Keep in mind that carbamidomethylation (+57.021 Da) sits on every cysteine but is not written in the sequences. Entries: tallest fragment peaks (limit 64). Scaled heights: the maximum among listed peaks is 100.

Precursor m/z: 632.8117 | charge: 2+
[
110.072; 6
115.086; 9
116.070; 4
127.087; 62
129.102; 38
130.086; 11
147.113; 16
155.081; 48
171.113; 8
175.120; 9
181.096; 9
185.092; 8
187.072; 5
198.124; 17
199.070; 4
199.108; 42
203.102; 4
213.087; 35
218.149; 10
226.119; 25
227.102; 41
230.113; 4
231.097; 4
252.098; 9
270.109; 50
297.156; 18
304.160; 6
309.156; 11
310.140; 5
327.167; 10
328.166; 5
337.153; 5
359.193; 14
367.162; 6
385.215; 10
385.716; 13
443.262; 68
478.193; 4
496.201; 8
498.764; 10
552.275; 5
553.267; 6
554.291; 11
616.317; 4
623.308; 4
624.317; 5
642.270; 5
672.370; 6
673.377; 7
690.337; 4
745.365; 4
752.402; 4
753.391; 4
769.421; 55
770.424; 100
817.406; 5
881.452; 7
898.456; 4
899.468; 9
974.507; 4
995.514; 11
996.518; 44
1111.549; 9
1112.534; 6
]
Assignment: GPDPEPTQPGAAK
How sure: confident
Modifications: none; Calculated mass: 1263.6095 Da; Precursor error: -0.5 ppm; Explained intensity: 67%; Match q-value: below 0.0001
Assigned peaks:
- 127.09: a2
- 129.10: y1-H2O
- 130.09: y1-NH3
- 147.11: y1
- 155.08: b2
- 171.11: int. PT-CO
- 181.10: int. PT-H2O
- 185.09: int. PD-CO
- 198.12: int. QP-CO
- 199.11: int. PT
- 213.09: int. PD
- 218.15: y2
- 226.12: int. QP
- 227.10: int. PE
- 230.11: int. TQ
- 252.10: b3-H2O
- 270.11: b3
- 297.16: int. PGAA
- 309.16: int. PTQ-H2O
- 310.14: int. PDP
- 327.17: int. PTQ
- 367.16: b4
- 385.22: y8^2
- 443.26: y5
- 478.19: b5-H2O
- 496.20: b5
- 552.28: int. PTQPGA
- 554.29: y6-NH3
- 672.37: y7
- 752.40: y8-NH3
- 769.42: y8
- 898.46: y9
- 995.51: y10

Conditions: Biological source: Oryctolagus cuniculus. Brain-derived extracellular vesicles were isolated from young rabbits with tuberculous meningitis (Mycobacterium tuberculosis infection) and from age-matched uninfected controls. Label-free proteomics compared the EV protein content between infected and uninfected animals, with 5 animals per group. Recorded for this sample: material: brain-derived extracellular vesicles. Digest: trypsin. Instrument used: Orbitrap Exploris 240.